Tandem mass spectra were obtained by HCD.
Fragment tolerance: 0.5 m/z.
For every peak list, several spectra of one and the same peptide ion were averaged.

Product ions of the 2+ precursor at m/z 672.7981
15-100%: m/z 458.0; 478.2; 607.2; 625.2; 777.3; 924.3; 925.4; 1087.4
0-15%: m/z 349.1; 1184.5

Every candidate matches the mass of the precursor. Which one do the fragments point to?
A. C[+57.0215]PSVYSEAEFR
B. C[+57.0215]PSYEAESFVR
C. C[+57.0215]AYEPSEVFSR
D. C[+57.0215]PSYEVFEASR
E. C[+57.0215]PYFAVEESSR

E (C[+57.0215]PYFAVEESSR). Per candidate, the matched b and y ions number 3 for A, 3 for B, 1 for C, 2 for D and 7 for E.

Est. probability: 0.99
Marked peaks: y(3) at 349.1 | y(4) at 478.2 | y(5) at 607.2 | y(7) at 777.3 | y(8) at 924.3 | y(9) at 1087.4 | y(10) at 1184.5 | y(8) iso1 at 925.4